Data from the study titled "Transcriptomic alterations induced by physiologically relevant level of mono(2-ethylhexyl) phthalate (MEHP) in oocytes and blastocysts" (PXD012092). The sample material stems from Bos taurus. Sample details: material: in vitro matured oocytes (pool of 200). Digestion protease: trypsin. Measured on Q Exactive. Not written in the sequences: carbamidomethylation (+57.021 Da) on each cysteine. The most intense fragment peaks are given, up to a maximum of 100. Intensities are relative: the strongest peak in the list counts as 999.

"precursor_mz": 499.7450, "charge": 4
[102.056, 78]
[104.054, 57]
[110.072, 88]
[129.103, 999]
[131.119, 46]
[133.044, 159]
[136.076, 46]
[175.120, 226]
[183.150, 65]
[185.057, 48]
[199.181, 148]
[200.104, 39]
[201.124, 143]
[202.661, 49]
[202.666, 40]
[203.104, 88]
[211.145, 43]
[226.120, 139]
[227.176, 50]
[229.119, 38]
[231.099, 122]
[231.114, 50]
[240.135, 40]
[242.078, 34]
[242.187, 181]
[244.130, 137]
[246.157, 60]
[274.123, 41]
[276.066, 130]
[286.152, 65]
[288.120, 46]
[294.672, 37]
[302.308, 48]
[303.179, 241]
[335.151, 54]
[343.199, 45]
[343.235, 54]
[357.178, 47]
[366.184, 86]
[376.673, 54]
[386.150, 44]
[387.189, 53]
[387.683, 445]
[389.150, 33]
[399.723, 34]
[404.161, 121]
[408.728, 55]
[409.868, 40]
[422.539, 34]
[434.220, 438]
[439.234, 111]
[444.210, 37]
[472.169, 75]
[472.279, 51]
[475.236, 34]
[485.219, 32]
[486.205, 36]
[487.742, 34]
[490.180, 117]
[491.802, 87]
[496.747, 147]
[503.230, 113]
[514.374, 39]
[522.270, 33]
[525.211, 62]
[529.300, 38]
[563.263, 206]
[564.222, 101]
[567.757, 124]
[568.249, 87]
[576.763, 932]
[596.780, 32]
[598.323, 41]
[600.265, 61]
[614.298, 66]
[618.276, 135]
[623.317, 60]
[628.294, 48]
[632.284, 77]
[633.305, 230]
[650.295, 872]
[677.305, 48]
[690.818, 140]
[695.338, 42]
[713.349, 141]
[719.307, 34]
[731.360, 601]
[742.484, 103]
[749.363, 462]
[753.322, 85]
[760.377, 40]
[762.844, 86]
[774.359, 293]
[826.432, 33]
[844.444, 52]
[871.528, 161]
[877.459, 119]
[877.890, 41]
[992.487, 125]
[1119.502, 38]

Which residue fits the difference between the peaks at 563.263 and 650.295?
The observed gap, 87.032, agrees with the residue mass of serine (S), 87.032.

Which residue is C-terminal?
Arginine, symbol R.

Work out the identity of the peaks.
y1 at 175.120, y2 at 303.179, y3 at 434.220, y4 at 563.263, y5 at 650.295, y6 at 749.363, y7 at 877.459, y7²⁺ at 439.234, y8 at 992.487, y8²⁺ at 496.747, y9²⁺ at 576.763, y10²⁺ at 633.305, y10³⁺ at 422.539, y11²⁺ at 690.818, y13²⁺ at 762.844, y15²⁺ at 877.890, y16³⁺ at 628.294, b2 at 242.187, b3 at 343.235, b4 at 472.279, b5 at 529.300, b7 at 731.360, b7²⁺ at 366.184, b8 at 844.444, b10 at 1119.502, y2-NH3 at 286.152, y5-H2O at 632.284, y8-H2O²⁺ at 487.742, y9-H2O²⁺ at 567.757, y9-NH3²⁺ at 568.249, b6-H2O at 598.323, b7-H2O at 713.349, b7-H2O²⁺ at 357.178, b8-H2O at 826.432, int DL-CO at 201.124, int TE-CO at 203.104, int DL at 229.119, int TE at 231.099, int DK at 244.130, int LC at 274.123, int CD at 276.066, int TEG at 288.120, int DKV at 343.199, int DLC at 389.150, int CDK at 404.161, int CDKV at 503.230, imm. E at 102.056, imm. M at 104.054, imm. C(cam) at 133.044

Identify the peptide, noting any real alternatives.
  LKTEGSDLCDKVSEMQR	0.99

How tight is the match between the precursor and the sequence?
Computed m/z 499.7423, giving +5.4 ppm error.